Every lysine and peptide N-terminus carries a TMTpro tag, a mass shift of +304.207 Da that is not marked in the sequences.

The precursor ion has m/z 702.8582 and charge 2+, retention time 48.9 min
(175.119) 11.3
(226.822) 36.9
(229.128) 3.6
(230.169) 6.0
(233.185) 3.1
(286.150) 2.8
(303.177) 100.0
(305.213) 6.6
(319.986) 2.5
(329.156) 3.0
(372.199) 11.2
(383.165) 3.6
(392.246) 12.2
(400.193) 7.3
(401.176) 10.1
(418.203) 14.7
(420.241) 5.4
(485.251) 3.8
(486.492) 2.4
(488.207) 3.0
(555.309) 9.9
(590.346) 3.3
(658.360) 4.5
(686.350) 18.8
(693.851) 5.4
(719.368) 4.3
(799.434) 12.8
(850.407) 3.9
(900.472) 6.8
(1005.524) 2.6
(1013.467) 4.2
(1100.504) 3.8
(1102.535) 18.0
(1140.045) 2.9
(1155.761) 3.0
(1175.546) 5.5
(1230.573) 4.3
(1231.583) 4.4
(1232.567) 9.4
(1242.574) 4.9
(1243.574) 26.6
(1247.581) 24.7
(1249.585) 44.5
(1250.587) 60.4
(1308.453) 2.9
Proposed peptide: SYMITSN[Deamidated]GAR
Conf.: 99%
Formula: C53[13C]7H98N14[15N]2O20S
Monoisotopic mass: 1403.7040 Da
Precursor mass error: -1.5 ppm
Share of listed intensity explained: 48%
Bonds covered: 8 of 9
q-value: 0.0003
Neutral mass: 1403.702 Da
Residues whose order the peaks leave open: G8-A9
What each peak is:
(175.119) 11.3 <y1>
(226.822) 36.9 <?>
(229.128) 3.6 <y2-NH3>
(230.169) 6.0 <?>
(233.185) 3.1 <?>
(286.150) 2.8 <y3-NH3>
(303.177) 100.0 <y3>
(305.213) 6.6 <intact tag>
(319.986) 2.5 <?>
(329.156) 3.0 <?>
(372.199) 11.2 <?>
(383.165) 3.6 <?>
(392.246) 12.2 <b1>
(400.193) 7.3 <y4-H2O>
(401.176) 10.1 <y4-NH3>
(418.203) 14.7 <y4>
(420.241) 5.4 <?>
(485.251) 3.8 <?>
(486.492) 2.4 <?>
(488.207) 3.0 <y5-NH3>
(555.309) 9.9 <b2>
(590.346) 3.3 <?>
(658.360) 4.5 <a3>
(686.350) 18.8 <b3>
(693.851) 5.4 <p-H2O++>
(719.368) 4.3 <y7>
(799.434) 12.8 <b4>
(850.407) 3.9 <y8>
(900.472) 6.8 <b5>
(1005.524) 2.6 <?>
(1013.467) 4.2 <y9>
(1100.504) 3.8 <?>
(1102.535) 18.0 <b7>
(1140.045) 2.9 <?>
(1155.761) 3.0 <?>
(1175.546) 5.5 <?>
(1230.573) 4.3 <?>
(1231.583) 4.4 <?>
(1232.567) 9.4 <?>
(1242.574) 4.9 <?>
(1243.574) 26.6 <?>
(1247.581) 24.7 <?>
(1249.585) 44.5 <?>
(1250.587) 60.4 <?>
(1308.453) 2.9 <?>

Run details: Proteolytic enzyme: trypsin. The instrument was Orbitrap Fusion Lumos.